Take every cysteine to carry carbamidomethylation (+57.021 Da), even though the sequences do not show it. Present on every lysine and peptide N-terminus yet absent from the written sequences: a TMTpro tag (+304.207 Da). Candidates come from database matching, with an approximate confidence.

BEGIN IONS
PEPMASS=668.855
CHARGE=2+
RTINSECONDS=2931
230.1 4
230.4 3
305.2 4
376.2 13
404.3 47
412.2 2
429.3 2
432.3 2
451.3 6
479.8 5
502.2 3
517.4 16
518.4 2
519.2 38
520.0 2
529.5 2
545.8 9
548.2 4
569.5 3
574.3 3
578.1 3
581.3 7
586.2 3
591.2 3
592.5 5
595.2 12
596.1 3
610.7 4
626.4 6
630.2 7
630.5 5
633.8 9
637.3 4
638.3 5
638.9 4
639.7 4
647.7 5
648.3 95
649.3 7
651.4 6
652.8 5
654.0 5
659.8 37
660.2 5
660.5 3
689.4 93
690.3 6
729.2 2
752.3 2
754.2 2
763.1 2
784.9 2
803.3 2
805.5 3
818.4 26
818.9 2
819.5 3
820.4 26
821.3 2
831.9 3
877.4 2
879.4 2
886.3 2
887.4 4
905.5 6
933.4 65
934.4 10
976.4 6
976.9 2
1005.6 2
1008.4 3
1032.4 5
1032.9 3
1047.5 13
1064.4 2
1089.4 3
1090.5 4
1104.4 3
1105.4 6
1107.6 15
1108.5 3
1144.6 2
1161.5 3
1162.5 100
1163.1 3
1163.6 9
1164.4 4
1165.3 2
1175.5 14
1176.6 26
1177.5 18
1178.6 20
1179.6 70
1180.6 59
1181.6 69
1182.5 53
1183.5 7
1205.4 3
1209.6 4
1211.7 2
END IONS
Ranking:
1. VLGDESAADR (near certain, 99%)
Bonds covered: 9 of 9; Order not fixed by the main ion series: none
Fragment ions: 376.2: a1 | 404.3: b1 | 432.3: y4 | 502.2: y5-NH3 | 517.4: b2 | 518.4: b2 13C | 519.2: y5 | 520.0: y5 13C | 574.3: b3 | 630.2: y6-H2O | 648.3: y6 | 649.3: y6 13C | 659.8: prec-H2O(2+) | 689.4: b4 | 690.3: b4 13C | 803.3: y8-NH3 | 818.4: b5 | 820.4: y8 | 821.3: y8 13C | 887.4: b6-H2O | 905.5: b6 | 933.4: y9 | 934.4: y9 13C | 976.4: b7 | 1047.5: b8 | 1144.6: b9-H2O | 1162.5: b9

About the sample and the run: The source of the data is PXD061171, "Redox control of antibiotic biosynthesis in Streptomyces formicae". The sample derives from Streptomyces formicae. Peptides were generated by digestion with trypsin. Setup: Orbitrap Eclipse, CID. Fragment m/z values are accurate only to about 0.5.